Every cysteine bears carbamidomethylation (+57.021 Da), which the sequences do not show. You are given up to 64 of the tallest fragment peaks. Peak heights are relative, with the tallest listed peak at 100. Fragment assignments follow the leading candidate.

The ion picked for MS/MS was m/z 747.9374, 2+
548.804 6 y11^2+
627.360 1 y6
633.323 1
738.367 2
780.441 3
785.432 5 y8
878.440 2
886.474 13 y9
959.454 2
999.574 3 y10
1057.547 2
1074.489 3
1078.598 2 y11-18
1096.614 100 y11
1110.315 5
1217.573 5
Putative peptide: LATIPITGTGINPAR, 0.90
PTMs: none
Formula: C66H115N19O20
Theoretical neutral mass: 1493.8566 Da
Precursor error: +2.5 ppm
Intensity explained: 84%
Cleavages seen: 5 of 14
Observed mass: 1493.860 Da
Residues whose order the peaks leave open: L1-I4, G8-T9, G10-R15

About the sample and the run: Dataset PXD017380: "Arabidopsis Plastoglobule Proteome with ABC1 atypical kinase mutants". Sampled organism(s): Arabidopsis thaliana. Recorded for this sample: strain: Col-0; time: 2.5 weeks growth; medium: soil, 16 hour photoperiod. The sample was digested using trypsin. The mass spectrometer used for acquisition was Q Exactive.